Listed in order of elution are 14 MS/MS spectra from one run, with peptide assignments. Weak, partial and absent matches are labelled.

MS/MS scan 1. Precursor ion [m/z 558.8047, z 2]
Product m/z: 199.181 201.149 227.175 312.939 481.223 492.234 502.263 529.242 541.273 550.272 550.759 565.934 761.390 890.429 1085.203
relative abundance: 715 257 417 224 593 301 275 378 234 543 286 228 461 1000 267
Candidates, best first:
* LLENTENRK [0.85]
Formula: C46H81N15O17; Precursor mass error: +1.2 ppm; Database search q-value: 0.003; Measured neutral mass: 1115.595 Da
Fragment matches:
mz,ion
199.181,a2
227.175,b2
502.263,y8²⁺
761.390,y6
890.429,y7

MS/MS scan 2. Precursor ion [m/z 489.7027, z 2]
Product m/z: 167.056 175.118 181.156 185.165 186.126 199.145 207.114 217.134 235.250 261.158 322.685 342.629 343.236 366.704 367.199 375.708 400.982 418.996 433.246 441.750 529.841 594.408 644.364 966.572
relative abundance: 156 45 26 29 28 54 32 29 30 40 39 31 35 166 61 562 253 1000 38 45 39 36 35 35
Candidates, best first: unidentified
Measured neutral mass: 977.391 Da

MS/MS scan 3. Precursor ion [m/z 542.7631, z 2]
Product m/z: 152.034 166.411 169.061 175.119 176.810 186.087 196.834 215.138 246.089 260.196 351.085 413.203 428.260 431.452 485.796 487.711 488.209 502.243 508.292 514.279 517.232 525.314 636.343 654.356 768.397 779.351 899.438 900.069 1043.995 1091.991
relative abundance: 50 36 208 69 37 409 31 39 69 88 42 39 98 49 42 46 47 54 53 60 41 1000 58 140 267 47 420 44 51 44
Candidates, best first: unidentified
Measured neutral mass: 1083.512 Da

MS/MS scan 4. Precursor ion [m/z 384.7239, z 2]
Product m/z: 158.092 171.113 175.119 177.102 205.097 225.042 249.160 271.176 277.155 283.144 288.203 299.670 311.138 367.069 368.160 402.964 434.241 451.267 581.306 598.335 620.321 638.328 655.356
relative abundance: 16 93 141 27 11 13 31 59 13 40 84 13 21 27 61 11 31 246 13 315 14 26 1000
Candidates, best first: none found
Measured neutral mass: 767.433 Da

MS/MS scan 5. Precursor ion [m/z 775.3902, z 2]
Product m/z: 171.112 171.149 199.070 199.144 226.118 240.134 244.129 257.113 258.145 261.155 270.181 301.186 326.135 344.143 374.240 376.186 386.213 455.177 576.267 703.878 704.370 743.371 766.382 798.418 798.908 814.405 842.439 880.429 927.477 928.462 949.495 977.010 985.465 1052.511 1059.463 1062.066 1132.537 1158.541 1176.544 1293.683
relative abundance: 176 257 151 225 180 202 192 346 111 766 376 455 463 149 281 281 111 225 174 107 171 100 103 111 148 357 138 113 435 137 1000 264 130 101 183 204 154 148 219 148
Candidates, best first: unassigned
Measured neutral mass: 1548.766 Da

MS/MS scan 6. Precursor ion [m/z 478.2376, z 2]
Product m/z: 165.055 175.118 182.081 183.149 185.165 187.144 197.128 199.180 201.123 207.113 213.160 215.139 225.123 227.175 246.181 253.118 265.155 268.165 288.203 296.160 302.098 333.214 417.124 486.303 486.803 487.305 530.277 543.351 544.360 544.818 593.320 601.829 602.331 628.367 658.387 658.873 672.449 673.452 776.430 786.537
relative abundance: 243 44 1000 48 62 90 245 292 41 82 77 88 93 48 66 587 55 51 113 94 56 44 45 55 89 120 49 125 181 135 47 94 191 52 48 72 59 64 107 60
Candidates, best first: unassigned
Measured neutral mass: 954.461 Da

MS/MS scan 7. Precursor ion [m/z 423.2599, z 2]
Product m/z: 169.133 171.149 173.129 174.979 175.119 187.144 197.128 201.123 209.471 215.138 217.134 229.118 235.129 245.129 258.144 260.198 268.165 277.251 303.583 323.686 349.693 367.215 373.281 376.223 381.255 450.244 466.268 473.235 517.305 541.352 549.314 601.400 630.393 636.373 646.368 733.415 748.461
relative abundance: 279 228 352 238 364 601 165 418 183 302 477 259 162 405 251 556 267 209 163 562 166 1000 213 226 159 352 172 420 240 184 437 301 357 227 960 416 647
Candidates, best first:
* PFVEILK [0.40]
Measured neutral mass: 844.505 Da
Fragment matches:
mz,ion
217.134,a2
245.129,b2
260.198,y2
373.281,y3
473.235,b4
601.400,y5
748.461,y6

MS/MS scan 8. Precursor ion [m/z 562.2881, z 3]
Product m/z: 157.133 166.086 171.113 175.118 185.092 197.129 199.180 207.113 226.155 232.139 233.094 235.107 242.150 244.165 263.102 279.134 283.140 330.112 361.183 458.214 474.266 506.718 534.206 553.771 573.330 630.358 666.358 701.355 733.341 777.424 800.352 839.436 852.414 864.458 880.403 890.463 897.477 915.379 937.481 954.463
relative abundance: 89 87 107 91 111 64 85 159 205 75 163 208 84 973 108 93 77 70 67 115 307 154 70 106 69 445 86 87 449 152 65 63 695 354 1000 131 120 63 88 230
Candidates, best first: unknown
Measured neutral mass: 1683.842 Da

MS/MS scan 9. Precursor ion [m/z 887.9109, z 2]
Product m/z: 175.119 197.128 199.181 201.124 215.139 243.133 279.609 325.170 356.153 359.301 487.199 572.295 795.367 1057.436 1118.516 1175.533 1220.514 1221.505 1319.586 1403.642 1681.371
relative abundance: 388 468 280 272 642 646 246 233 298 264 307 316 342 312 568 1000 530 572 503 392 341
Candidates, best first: not identified
Measured neutral mass: 1773.807 Da

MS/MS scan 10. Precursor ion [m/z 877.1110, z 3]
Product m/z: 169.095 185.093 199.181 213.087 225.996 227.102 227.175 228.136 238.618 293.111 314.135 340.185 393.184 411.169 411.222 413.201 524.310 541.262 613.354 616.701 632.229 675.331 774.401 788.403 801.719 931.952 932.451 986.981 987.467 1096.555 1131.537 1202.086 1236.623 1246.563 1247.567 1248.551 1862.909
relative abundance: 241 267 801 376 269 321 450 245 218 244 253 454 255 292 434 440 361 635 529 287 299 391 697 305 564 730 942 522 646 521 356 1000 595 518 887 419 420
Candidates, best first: no peptide assigned
Measured neutral mass: 2628.311 Da

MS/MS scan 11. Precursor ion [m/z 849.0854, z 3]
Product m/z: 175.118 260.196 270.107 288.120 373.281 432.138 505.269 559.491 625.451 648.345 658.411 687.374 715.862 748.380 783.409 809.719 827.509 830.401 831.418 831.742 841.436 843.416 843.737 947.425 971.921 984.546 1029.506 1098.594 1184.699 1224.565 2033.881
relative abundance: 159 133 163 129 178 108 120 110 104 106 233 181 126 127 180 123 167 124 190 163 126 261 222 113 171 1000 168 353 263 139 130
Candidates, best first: unassigned
Measured neutral mass: 2544.234 Da

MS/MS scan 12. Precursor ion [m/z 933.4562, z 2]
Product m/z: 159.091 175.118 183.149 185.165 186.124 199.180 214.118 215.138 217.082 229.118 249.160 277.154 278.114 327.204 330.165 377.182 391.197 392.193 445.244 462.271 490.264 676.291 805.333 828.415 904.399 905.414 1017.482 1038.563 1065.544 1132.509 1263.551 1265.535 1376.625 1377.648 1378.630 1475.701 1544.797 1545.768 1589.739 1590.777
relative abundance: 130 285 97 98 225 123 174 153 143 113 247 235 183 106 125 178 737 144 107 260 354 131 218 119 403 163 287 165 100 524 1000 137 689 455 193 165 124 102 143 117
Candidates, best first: no reliable match
Measured neutral mass: 1864.898 Da

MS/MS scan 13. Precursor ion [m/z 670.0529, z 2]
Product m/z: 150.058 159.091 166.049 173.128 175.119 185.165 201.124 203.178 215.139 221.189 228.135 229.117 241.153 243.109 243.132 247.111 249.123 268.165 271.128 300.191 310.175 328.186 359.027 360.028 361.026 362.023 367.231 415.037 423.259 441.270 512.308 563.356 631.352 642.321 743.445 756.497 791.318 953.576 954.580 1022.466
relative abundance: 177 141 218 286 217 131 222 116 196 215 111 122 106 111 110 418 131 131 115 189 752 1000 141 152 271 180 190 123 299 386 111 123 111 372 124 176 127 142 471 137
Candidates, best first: unidentified
Measured neutral mass: 1338.091 Da

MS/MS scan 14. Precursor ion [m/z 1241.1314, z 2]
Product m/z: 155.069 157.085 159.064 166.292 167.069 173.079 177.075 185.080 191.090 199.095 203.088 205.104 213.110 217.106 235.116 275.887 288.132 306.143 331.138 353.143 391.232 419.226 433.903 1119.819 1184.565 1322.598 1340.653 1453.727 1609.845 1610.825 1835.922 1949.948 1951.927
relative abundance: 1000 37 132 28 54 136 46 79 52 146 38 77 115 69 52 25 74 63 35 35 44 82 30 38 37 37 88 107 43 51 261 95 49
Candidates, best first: not identified
Measured neutral mass: 2480.248 Da

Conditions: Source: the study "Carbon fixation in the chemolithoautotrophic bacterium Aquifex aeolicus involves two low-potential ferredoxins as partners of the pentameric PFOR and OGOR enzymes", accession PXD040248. Derived from Aquifex aeolicus. Sample conditions: strain: VF5; material: cells; medium: SME mineral medium with thiosulfate under H2/CO2; time: late exponential phase; extract: total protein extract (5% SDS), S-Trap digestion. The proteins underwent trypsin digestion. The mass spectrometer used was Q Exactive, with HCD as the fragmentation method.